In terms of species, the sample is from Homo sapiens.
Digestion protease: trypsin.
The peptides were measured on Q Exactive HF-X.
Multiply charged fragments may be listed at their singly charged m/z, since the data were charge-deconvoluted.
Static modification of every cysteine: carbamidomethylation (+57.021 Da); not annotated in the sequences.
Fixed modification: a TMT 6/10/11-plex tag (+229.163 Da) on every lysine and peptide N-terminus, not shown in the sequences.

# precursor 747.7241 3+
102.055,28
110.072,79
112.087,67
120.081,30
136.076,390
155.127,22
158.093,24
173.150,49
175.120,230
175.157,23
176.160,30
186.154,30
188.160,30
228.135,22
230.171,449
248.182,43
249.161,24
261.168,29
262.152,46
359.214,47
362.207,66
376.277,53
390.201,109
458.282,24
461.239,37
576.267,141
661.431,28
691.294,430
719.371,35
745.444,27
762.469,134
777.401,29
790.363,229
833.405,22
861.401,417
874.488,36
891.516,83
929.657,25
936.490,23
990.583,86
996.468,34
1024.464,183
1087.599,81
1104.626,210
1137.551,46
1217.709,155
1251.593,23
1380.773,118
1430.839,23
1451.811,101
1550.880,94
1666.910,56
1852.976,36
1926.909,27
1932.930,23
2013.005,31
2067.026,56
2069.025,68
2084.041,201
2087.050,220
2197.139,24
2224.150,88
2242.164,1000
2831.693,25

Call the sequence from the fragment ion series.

The precursor m/z of 747.7241 at charge 3+ translates to a neutral mass of 2240.150 Da.

We read the y series from the C-terminus, starting from water plus a proton (19.018):
y1 175.120: +156.102 = R
y? 762.469: +587.349 = a gap, left open
y? 891.516: +129.047 = E
y? 990.583: +99.067 = V
y? 1104.626: +114.043 = N
y? 1217.709: +113.083 = L/I
y? 1380.773: +163.064 = Y
y? 1451.811: +71.038 = A
y? 1550.880: +99.069 = V
From the last y ion up to MH+: 690.28 = a gap, left open

From the N-terminus, the b series, with one proton (1.007) as its origin:
b1 390.201: +389.194 = C(+57.02) with the terminal +229.16
b2 461.239: +71.038 = A
b3 576.267: +115.028 = D
b4 691.294: +115.027 = D
b5 790.363: +99.069 = V
b6 861.401: +71.038 = A
b7 1024.464: +163.063 = Y
b8 1137.551: +113.087 = L/I
b9 1251.593: +114.042 = N

So far the sequence reads CADDVAYLNVE{587.349}R, with masses in place of the unread parts. Any L could be I.

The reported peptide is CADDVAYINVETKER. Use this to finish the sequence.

587.349 Da is TK[+229.1629]E, whose residues add up to 587.348.
Total: 2240.151 Da calculated, 2240.150 Da from the precursor.

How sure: confident, 99%
Assigned peaks:
y1	175.12
y4	762.47
y5	891.52
y6	990.58
y7	1104.63
y8	1217.71
y9	1380.77
y10	1451.81
y11	1550.88
b1	390.20
b2	461.24
b3	576.27
b4	691.29
b5	790.36
b6	861.40
b7	1024.46
b8	1137.55
b9	1251.59
y1-NH3	158.09
y4-NH3	745.44
y5-NH3	874.49
y7-NH3	1087.60
a1	362.21
a6	833.41
a7	996.47
internal IN	228.14
imm(E)	102.06
imm(R-NH3)	112.09
imm(Y)	136.08
tag ion	230.17